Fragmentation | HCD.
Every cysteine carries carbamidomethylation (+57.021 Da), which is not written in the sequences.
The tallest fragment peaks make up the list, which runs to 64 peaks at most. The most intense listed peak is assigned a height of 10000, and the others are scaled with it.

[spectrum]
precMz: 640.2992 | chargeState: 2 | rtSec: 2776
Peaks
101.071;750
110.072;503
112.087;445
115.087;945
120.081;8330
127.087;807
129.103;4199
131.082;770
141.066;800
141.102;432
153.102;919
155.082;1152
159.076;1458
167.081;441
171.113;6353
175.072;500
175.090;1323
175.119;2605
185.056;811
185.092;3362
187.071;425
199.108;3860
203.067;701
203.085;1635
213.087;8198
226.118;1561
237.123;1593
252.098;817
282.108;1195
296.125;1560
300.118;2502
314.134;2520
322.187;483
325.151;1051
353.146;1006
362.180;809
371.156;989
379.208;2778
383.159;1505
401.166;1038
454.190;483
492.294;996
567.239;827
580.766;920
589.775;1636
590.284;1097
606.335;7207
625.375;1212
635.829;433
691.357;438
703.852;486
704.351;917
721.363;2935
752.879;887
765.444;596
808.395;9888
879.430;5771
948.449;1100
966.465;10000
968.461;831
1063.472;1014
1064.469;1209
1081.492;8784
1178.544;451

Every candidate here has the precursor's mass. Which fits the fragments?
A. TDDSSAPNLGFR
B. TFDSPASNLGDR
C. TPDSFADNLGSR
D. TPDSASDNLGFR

Answer: D

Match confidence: near certain
Assigned peaks:
mz,ion
175.119,y_1
322.187,y_2
379.208,y_3
492.294,y_4
606.335,y_5
721.363,y_6
808.395,y_7
879.430,y_8
966.465,y_9
1081.492,y_10
1178.544,y_11
589.775,y_11(2+)
199.108,b_2
314.134,b_3
401.166,b_4
362.180,y_3-NH3
948.449,y_9-H2O
1063.472,y_10-H2O
1064.469,y_10-NH3
580.766,y_11-H2O(2+)
296.125,b_3-H2O
383.159,b_4-H2O
454.190,b_5-H2O
171.113,a_2
131.082,SA-CO internal
141.066,SA-H2O internal
159.076,SA internal
175.072,DS-CO internal
185.056,DS-H2O internal
185.092,PD-CO internal
203.067,DS internal
213.087,PD internal
282.108,PDS-H2O internal
300.118,PDS internal
371.156,PDSA internal
112.087,immonium R-NH3
120.081,immonium F